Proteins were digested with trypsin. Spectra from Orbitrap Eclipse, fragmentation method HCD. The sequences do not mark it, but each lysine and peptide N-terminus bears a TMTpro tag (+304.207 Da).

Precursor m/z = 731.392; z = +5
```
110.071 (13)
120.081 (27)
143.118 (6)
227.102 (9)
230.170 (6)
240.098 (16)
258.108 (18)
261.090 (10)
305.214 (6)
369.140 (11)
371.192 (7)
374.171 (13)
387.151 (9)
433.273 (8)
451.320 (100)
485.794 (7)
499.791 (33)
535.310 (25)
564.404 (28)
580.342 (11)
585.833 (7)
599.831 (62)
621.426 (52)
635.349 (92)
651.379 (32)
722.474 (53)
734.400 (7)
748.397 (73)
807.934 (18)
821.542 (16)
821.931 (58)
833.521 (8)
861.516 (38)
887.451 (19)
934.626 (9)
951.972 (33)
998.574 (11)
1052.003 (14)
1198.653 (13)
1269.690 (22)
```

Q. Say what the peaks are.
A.
  110.071 immonium H
  120.081 immonium F
  227.102 internal PE
  240.098 internal EQ-H2O
  258.108 internal EQ
  261.090 internal ME
  305.214 cleaved tag
  369.140 internal EQE-H2O
  371.192 internal QEI
  374.171 internal PEF
  387.151 internal EQE
  433.273 b(1)
  451.320 y(1)
  499.791 b(6)++
  535.310 b(7)++
  564.404 y(2)
  580.342 b(2)
  599.831 b(8)++
  621.426 y(3)
  635.349 b(9)++
  651.379 b(3)
  722.474 y(4)
  748.397 b(11)++
  821.542 y(5)
  821.931 b(12)++
  833.521 a(5)
  861.516 b(5)
  887.451 b(13)++
  934.626 y(6)
  951.972 b(14)++
  998.574 b(6)
  1052.003 b(16)-H2O++
  1198.653 b(8)
  1269.690 b(9)

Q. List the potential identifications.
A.
1. QFAPIHAEAPEFMEMSVEQEILVTGIK: 99%